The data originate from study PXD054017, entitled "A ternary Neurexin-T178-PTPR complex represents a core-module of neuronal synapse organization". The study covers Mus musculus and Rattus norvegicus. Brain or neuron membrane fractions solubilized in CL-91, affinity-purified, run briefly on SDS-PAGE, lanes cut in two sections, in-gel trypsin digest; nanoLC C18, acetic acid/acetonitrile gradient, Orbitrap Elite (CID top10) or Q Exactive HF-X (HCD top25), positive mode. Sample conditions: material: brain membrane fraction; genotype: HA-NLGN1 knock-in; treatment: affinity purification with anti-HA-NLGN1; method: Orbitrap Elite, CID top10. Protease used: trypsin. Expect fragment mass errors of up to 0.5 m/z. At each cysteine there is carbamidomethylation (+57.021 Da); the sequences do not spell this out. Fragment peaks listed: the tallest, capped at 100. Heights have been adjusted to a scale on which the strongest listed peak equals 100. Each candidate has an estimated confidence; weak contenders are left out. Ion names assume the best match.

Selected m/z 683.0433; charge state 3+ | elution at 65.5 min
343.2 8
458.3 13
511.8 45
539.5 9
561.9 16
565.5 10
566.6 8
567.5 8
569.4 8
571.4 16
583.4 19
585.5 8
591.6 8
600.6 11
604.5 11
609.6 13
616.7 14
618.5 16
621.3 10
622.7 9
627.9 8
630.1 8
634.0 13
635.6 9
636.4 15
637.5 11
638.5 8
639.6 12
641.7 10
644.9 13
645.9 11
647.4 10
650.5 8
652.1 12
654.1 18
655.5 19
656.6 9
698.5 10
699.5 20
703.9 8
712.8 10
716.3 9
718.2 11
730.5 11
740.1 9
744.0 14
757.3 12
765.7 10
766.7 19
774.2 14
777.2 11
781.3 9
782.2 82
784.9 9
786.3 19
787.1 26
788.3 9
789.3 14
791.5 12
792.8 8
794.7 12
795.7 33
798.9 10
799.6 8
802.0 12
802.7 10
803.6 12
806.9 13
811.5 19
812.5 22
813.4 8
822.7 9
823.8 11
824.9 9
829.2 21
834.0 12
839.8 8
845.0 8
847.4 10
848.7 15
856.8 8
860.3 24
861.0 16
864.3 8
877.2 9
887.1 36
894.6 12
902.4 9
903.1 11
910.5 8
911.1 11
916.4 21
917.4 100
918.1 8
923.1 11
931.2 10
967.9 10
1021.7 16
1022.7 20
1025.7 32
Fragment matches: no ion series assigned
Suggested sequence: unassigned
Neutral mass: 2046.108 Da